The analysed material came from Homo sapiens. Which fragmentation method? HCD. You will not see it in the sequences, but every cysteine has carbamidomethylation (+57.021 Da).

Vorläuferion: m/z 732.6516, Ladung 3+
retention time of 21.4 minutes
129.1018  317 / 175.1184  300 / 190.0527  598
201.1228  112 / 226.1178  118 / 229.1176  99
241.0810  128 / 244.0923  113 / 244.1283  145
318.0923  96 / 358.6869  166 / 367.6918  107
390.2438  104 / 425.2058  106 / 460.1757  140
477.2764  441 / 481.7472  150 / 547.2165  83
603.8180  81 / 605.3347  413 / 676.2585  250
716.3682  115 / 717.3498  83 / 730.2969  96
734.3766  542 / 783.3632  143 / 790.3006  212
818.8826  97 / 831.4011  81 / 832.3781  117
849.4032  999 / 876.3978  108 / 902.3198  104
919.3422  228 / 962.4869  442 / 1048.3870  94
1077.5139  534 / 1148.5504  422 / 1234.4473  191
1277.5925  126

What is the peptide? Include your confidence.
1. [Acetyl]-M[Oxidation]DKNENEEADLDEQSSKR - confident, 99%

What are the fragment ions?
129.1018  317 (none) / 175.1184  300 (y1+) / 190.0527  598 (b1+)
201.1228  112 (internal-DL-CO) / 226.1178  118 (none) / 229.1176  99 (internal-DL)
241.0810  128 (b2-CH4SO+) / 244.0923  113 (internal-NE) / 244.1283  145 (internal-DK)
318.0923  96 (none) / 358.6869  166 (y6-H2O++) / 367.6918  107 (y6++)
390.2438  104 (y3+) / 425.2058  106 (y7++) / 460.1757  140 (b7++)
477.2764  441 (y4+) / 481.7472  150 (y8++) / 547.2165  83 (b4+)
603.8180  81 (none) / 605.3347  413 (y5+) / 676.2585  250 (b5+)
716.3682  115 (y6-H2O+) / 717.3498  83 (y6-NH3+) / 730.2969  96 (none)
734.3766  542 (y6+) / 783.3632  143 (none) / 790.3006  212 (b6+)
818.8826  97 (none) / 831.4011  81 (none) / 832.3781  117 (y7-NH3+)
849.4032  999 (y7+) / 876.3978  108 (none) / 902.3198  104 (b7-NH3+)
919.3422  228 (b7+) / 962.4869  442 (y8+) / 1048.3870  94 (b8+)
1077.5139  534 (y9+) / 1148.5504  422 (y10+) / 1234.4473  191 (b10+)
1277.5925  126 (y11+)

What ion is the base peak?
The identity of the m/z 849.4032 peak is y7+: the last 7 residues (DEQSSKR), charge 1+.

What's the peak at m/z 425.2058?
m/z 425.2058 is identified as y7++, representing the last 7 residues (DEQSSKR), charge 2+.

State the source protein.
Protein phosphatase 1 regulatory subunit 12B (PPP1R12B, O60237), residues 775 to 792.